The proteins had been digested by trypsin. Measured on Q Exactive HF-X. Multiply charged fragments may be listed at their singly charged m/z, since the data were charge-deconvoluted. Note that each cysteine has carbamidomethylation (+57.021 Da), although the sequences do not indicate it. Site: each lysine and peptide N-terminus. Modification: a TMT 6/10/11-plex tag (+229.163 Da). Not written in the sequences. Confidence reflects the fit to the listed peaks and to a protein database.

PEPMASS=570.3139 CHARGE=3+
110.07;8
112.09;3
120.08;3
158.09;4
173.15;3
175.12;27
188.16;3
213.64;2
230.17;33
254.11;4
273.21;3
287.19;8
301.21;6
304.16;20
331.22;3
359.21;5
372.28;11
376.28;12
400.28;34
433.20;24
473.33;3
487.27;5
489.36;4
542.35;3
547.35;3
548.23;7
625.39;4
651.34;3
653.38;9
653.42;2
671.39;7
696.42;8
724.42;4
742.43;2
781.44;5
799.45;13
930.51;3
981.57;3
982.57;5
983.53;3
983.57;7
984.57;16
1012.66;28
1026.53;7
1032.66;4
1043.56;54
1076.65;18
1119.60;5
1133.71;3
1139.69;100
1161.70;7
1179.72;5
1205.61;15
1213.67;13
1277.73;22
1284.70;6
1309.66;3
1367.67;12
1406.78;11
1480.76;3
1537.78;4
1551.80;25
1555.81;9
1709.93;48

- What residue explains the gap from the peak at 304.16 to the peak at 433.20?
  Measured gap 129.04 versus residue mass 129.04: a match to glutamate (E).

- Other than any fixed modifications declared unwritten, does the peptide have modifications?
  Yes, the following: deamidation on N7.

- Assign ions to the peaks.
  y1 +R (175.12) | y2 +E (304.16) | y3 +E (433.20) | y4 +N[Deamidated] (548.23) | y8 (1309.66) | b1 +A (301.21) | b2 +V (400.28) | b3 +F (547.35) | b5 +QK (1032.66) | b6 +E (1161.70) | y1-NH3 (158.09) | a1 (273.21) | a2 (372.28) | a6 (1133.71) | imm R-NH3 (112.09) | imm F (120.08) | whole tag (230.17)

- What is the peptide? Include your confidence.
  AVFQKEN[Deamidated]EER
How sure: almost certain

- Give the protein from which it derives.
  Serine protease inhibitor Kazal-type 5 (SPINK5, Q9NQ38), residues 670 to 679.

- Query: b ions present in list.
  b1, b2, b3, b5 and b6.

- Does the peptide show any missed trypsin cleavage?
  The count is 1, after K5.

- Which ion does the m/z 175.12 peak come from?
  m/z 175.12 is y1: the last residue (R), charge 1+.